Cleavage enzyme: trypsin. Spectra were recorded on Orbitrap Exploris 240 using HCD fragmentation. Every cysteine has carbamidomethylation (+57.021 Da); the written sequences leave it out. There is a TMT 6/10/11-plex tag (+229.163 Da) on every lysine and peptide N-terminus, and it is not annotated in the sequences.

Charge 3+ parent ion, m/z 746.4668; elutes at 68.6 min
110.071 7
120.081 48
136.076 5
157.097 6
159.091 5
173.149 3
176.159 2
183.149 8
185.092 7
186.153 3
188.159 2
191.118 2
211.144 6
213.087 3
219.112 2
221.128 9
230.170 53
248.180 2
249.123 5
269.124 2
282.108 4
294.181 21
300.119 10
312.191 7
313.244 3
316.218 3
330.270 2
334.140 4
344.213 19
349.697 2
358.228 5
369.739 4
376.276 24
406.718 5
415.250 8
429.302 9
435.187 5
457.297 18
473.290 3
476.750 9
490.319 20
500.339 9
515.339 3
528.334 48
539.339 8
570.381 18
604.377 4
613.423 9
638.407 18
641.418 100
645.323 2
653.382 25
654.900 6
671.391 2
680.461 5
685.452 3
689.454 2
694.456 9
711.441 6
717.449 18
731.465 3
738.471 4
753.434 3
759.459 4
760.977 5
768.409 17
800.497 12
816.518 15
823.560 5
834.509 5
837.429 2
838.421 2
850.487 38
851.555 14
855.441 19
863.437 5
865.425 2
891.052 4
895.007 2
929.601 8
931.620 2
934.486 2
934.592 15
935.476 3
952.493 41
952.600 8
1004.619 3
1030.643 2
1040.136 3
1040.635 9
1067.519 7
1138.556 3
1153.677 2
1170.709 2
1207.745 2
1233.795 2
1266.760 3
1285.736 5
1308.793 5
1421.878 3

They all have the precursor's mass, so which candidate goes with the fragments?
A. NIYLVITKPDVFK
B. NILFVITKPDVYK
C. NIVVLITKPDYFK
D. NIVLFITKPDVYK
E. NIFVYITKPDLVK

B. b and y ion matches: 4 for A, 23 for B, 4 for C, 19 for D and 6 for E.

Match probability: 99%
Peak identities: 120.081 [Imm-F], 136.076 [Imm-Y], 230.170 [intact tag], 316.218 [a1], 344.213 [b1], 376.276 [y1], 429.302 [a2], 457.297 [b2], 539.339 [y2], 570.381 [b3], 604.377 [y6++], 638.407 [y3], 654.900 [y7++], 671.391 [int TKPD], 685.452 [b8-H2O++], 689.454 [a4], 694.456 [b8++], 711.441 [y8++], 717.449 [b4], 753.434 [y4], 760.977 [y9++], 800.497 [b10++], 816.518 [b5], 834.509 [y10++], 850.487 [y5], 891.052 [y11++], 929.601 [b6], 1030.643 [b7], 1207.745 [y6], 1308.793 [y7], 1421.878 [y8]
Likely co-fragmented peptide: QGLLPLTFADPSDYNK, 3+, precursor 746.41. Ions: 415.250 [b2], 490.319 [y2], 528.334 [b3], 641.418 [b4], 653.382 [y3], 738.471 [b5], 768.409 [y4], 851.555 [b6], 855.441 [y5], 952.493 [y6], 952.600 [b7], 1067.519 [y7], 1138.556 [y8], 1170.709 [b9], 1285.736 [b10]